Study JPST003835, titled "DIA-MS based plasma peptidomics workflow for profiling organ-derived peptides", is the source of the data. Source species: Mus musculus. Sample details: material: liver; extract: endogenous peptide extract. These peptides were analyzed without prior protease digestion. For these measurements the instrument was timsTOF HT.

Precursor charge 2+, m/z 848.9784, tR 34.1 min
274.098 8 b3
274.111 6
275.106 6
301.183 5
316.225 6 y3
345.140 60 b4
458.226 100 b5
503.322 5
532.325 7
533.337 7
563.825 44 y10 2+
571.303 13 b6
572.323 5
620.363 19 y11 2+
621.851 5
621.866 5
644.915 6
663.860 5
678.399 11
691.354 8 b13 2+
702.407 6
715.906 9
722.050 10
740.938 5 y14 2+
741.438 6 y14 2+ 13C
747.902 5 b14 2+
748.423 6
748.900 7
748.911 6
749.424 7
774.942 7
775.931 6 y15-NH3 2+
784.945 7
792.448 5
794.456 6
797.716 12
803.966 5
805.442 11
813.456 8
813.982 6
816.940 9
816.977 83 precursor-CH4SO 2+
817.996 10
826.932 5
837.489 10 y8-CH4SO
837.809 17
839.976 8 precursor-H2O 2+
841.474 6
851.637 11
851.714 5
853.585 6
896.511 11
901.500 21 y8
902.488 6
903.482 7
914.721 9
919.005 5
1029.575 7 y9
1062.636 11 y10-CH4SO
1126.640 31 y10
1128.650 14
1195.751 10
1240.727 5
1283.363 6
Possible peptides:
1. (ac)-SSGALLPKPQM(ox)RGLLA: 0.99
Modifications: acetylation on the N-terminus and oxidation on M11; Calculated mass: 1695.9342 Da; Bonds covered: 9 of 15; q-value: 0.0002; Protein match: Cytochrome c oxidase subunit 6C (Cox6c, Q9CPQ1); Protein's organism: Mus musculus; Stretches of unproven order: S1-S2, P9-G13, L15-A16